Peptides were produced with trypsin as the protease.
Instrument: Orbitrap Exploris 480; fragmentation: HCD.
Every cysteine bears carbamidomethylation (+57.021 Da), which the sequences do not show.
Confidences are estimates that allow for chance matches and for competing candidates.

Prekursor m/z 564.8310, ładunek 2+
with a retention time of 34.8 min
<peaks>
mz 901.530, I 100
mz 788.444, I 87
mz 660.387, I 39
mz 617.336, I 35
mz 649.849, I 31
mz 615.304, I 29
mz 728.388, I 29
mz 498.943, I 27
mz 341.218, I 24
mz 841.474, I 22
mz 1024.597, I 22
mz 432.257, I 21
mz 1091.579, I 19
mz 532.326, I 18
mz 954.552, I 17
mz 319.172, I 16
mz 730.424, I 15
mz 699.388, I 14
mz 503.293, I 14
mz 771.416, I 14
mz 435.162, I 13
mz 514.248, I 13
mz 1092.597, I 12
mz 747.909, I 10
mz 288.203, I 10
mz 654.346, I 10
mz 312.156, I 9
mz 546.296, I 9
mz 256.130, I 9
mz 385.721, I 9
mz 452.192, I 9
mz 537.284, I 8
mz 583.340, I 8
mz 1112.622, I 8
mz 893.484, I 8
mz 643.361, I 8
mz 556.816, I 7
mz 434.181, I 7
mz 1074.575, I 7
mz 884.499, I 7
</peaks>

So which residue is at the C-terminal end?
That is arginine (R).

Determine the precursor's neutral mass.
First m/z − 1.00728, then × 2: 1127.647 Da.

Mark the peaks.
- 288.203: y2
- 532.326: y4
- 660.387: y5
- 788.444: y6
- 901.530: y7
- 341.218: b3
- 728.388: b6
- 841.474: b7
- 954.552: b8
- 643.361: y5-NH3
- 771.416: y6-NH3
- 884.499: y7-NH3

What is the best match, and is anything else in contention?
NLLQQMLLR (prob. 0.99)

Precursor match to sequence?
The theoretical m/z is 564.8315, which gives an error of -0.9 ppm.

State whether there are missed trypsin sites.
No missed cleavages.

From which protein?
Pyruvate carboxylase (pyc, Q1D5L2), residues 612 to 620.